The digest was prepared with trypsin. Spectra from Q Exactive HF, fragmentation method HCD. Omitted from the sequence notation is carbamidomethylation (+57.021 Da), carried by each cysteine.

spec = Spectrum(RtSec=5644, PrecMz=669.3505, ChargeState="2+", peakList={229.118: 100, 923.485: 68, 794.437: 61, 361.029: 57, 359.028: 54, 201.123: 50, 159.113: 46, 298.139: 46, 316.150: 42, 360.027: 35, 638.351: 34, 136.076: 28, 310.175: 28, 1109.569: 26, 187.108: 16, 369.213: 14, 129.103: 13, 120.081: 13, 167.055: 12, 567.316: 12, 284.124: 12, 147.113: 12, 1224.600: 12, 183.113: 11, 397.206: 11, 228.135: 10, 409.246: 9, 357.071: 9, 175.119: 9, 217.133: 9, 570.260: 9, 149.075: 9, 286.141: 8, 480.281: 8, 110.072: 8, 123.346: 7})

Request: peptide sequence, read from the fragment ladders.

For the precursor at m/z 669.3505 in charge state 2+, the neutral mass is 1336.686 Da.

The y ions, taken from the C-terminus, build up from water plus a proton (19.018):
y1 147.113: +128.095 = K
y2 310.175: +163.062 = Y
y3 409.246: +99.071 = V
y4 480.281: +71.035 = A
y5 567.316: +87.035 = S
y6 638.351: +71.035 = A
y? 794.437: +156.086 = a gap that could be R, or G + V
y? 923.485: +129.048 = E
y? 1109.569: +186.084 = a gap that could be W, or A + D, or E + G, or S + V
y? 1224.600: +115.031 = D
Last y ion to whole peptide (MH+): 113.09 = L/I

b ions in order from the N-terminus, measured from a proton (1.007):
b2 229.118: +228.111 = a gap that could be D + L/I, or E + V, or M + P
b3 316.150: +87.032 = S

b 316.150 plus y 923.485 differs from the neutral mass plus two protons by 99.07 = V

Result: LDSVE<156.086>ASAVYK, incomplete where a mass is shown. Mass does not tell L from I, so L stands for either.

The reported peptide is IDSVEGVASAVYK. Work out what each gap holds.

156.086 = GV (calculated 156.090)
The peptide's calculated mass is 1336.687 Da.

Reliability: 0.99
Peak identities: 129.10 is y1-H2O, 136.08 is imm Y, 147.11 is y1, 159.11 is internal SV-CO, 187.11 is internal SV, 201.12 is a2, 228.14 is internal GVA, 229.12 is b2, 286.14 is internal VEG, 298.14 is b3-H2O, 310.18 is y2, 316.15 is b3, 369.21 is y7++, 397.21 is b4-H2O, 409.25 is y3, 480.28 is y4, 567.32 is y5, 638.35 is y6, 794.44 is y8, 923.49 is y9, 1109.57 is y11, 1224.60 is y12